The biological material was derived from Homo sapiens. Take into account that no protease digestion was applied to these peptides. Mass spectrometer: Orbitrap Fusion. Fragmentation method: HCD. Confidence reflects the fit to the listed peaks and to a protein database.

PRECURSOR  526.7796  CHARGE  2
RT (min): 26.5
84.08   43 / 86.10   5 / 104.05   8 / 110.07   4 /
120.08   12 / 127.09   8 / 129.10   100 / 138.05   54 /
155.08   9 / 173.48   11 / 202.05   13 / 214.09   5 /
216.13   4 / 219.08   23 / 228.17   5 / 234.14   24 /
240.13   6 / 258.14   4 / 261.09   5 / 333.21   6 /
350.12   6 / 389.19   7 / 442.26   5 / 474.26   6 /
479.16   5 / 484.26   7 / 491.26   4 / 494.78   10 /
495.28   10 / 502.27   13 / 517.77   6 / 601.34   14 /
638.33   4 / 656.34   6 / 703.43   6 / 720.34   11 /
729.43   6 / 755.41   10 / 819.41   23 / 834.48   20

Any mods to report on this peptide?
Yes, the following: oxidation on M2.

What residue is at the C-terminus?
Serine (S).

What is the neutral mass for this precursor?
1051.545 Da, the result of (m/z minus 1.00728) times 2.

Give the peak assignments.
y2 +KS at 234.14; y3 +V at 333.21; y6 +EKL at 703.43; y7 +M at 834.48; y8^2 +M[+15.9949] at 491.26; b2 +AM[+15.9949] at 219.08; b3 +M at 350.12; b4 +E at 479.16; b6 +KL at 720.34; b7 +V at 819.41; b8^2 +K at 474.26; y2-18 at 216.13; b2-64 at 155.08; b6-64 at 656.34; b7-64 at 755.41; prec-64^2 at 494.78; prec-18^2 at 517.77; int. MEK at 389.19; int. MEKL at 502.27; imm K-17 at 84.08; imm L/I at 86.10; imm M at 104.05; prec-64^2 M+1 at 495.28

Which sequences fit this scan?
AM[+15.9949]MEKLVKS, probability 99%

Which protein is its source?
Signal transducer and activator of transcription 2 (STAT2, P52630), residues 154 to 162.

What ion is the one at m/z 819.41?
You are looking at b7 at m/z 819.41, which corresponds to the first 7 residues (AMMEKLV), charge 1+.